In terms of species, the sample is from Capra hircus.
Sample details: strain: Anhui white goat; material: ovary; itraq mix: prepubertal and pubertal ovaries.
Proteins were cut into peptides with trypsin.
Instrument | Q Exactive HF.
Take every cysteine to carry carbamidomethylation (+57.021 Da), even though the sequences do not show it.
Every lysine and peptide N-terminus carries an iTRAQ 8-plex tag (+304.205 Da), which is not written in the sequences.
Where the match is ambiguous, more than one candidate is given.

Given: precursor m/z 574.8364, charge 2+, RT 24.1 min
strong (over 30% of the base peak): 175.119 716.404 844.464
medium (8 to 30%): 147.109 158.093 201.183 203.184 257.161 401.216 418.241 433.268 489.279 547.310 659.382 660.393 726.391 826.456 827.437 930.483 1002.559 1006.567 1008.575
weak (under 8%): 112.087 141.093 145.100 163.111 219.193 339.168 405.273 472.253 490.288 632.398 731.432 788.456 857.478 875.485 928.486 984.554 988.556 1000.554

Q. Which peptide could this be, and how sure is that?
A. QGGLAGSVR (0.99)

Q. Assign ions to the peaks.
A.
y1	175.119
y8	716.404
b1	433.268
y5	489.279
b3	547.310
y7	659.382
b4	660.393
y1-NH3	158.093
y4	418.241
y2-NH3	257.161
y4-NH3	401.216
b7	875.485
a1	405.273
a4	632.398
b5	731.432
imm(R-NH3)	112.087
b6	788.456
y5-NH3	472.253
b2	490.288
b7-H2O	857.478

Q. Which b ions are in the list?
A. b1, b2, b3, b4, b5, b6 and b7.

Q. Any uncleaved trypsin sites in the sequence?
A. None.

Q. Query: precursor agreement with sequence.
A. From the calculated m/z, 574.8381, an error of -2.9 ppm follows.

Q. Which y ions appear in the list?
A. y1, y4, y5, y7 and y8.